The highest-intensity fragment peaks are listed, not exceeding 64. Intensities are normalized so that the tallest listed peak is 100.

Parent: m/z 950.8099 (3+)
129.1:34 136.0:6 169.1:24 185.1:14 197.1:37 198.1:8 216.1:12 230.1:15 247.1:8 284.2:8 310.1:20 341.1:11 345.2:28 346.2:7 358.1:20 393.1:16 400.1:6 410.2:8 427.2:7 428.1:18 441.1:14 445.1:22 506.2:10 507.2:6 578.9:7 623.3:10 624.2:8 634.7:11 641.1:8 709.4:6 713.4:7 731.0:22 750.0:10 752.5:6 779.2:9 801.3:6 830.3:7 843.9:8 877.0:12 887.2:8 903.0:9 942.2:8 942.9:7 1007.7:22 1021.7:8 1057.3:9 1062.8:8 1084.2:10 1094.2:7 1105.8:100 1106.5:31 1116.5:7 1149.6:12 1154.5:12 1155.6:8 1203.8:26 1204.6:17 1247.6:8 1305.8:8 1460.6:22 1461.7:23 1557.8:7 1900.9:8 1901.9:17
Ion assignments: [(345.2, "y3"), (623.3, "y5"), (752.5, "y6"), (1149.6, "y9"), (1460.6, "y12"), (731.0, "y12²⁺"), (1900.9, "y16"), (1007.7, "y17²⁺"), (1057.3, "y18²⁺"), (1105.8, "y19²⁺"), (1203.8, "y21²⁺"), (230.1, "b2"), (358.1, "b3"), (445.1, "b4"), (641.1, "b6"), (129.1, "y1-H2O"), (1557.8, "y13-H2O"), (341.1, "b3-NH3"), (427.2, "b4-H2O"), (428.1, "b4-NH3"), (1106.5, "b20-NH3²⁺"), (1116.5, "a11"), (1247.6, "y10-NH3 or y22²⁺"), (1461.7, "y12 13C")]
Proposed peptide: DNQSPVPVIPPMDPVDRQIEFMPTK
Match probability: 99%
Calculated mass: 2849.4092 Da; Mass error: -0.5 ppm; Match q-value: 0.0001; Taxon: Xenopus laevis; Stretches of unproven order: D1-N2, P5-V6, P10-D13, P14-D16, R17-I19, F21-M22, P23-K25

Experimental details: The biological source of the sample is Xenopus laevis. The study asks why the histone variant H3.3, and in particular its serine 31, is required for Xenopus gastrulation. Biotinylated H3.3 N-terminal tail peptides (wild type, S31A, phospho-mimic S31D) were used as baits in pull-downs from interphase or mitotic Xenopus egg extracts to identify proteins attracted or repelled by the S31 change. Conditions of this sample: material: egg extract; extract: biotinylated H3.3 N-terminal tail peptide pull-down, streptavidin beads. Digested with trypsin. Recorded with HCD fragmentation (instrument: Orbitrap Fusion). Fragment masses are of low resolution, good to about 0.5 m/z.